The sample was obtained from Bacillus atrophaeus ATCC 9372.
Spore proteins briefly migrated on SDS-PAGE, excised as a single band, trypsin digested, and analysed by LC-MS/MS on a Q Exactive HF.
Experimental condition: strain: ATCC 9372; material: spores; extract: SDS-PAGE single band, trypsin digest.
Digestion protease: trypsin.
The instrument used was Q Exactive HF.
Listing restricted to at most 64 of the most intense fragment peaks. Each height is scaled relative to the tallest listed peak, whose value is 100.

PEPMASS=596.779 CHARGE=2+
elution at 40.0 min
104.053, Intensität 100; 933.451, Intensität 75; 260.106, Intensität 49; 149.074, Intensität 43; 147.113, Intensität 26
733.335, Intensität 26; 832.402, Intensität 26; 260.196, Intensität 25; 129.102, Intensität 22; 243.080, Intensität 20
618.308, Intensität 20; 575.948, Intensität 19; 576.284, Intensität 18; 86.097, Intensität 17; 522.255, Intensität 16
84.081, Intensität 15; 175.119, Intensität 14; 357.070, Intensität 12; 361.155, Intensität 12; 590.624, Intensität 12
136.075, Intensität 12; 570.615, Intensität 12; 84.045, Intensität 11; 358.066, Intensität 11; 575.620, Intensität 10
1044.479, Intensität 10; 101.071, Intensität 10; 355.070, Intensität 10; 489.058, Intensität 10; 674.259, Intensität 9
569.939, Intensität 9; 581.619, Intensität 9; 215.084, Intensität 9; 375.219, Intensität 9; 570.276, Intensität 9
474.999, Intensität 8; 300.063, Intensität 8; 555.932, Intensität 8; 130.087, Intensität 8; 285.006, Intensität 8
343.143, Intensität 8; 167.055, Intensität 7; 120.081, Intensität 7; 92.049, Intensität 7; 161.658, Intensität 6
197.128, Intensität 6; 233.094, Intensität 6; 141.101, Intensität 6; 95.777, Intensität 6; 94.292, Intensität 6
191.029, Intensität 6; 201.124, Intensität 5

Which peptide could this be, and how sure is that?
MQTVDNEDIK, almost certain, 99%

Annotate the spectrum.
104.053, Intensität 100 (immonium M); 933.451, Intensität 75 (y(8)); 260.106, Intensität 49 (b(2)); 149.074, Intensität 43 (?); 147.113, Intensität 26 (y(1))
733.335, Intensität 26 (y(6)); 832.402, Intensität 26 (y(7)); 260.196, Intensität 25 (y(2)); 129.102, Intensität 22 (y(1)-H2O); 243.080, Intensität 20 (b(2)-NH3)
618.308, Intensität 20 (y(5)); 575.948, Intensität 19 (?); 576.284, Intensität 18 (?); 86.097, Intensität 17 (immonium L/I); 522.255, Intensität 16 (y(9)-H2O(2+))
84.081, Intensität 15 (immonium K-NH3); 175.119, Intensität 14 (?); 357.070, Intensität 12 (?); 361.155, Intensität 12 (b(3)); 590.624, Intensität 12 (?)
136.075, Intensität 12 (?); 570.615, Intensität 12 (?); 84.045, Intensität 11 (immonium E-H2O); 358.066, Intensität 11 (?); 575.620, Intensität 10 (?)
1044.479, Intensität 10 (y(9)-NH3); 101.071, Intensität 10 (immonium Q); 355.070, Intensität 10 (?); 489.058, Intensität 10 (?); 674.259, Intensität 9 (?)
569.939, Intensität 9 (?); 581.619, Intensität 9 (?); 215.084, Intensität 9 (?); 375.219, Intensität 9 (y(3)); 570.276, Intensität 9 (?)
474.999, Intensität 8 (?); 300.063, Intensität 8 (?); 555.932, Intensität 8 (?); 130.087, Intensität 8 (y(1)-NH3); 285.006, Intensität 8 (?)
343.143, Intensität 8 (b(3)-H2O); 167.055, Intensität 7 (?); 120.081, Intensität 7 (?); 92.049, Intensität 7 (?); 161.658, Intensität 6 (?)
197.128, Intensität 6 (?); 233.094, Intensität 6 (?); 141.101, Intensität 6 (?); 95.777, Intensität 6 (?); 94.292, Intensität 6 (?)
191.029, Intensität 6 (?); 201.124, Intensität 5 (int(TV))

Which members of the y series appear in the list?
y1, y2, y3, y5, y6, y7 and y8.

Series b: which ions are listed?
b2 and b3.

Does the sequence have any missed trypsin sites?
No site was missed.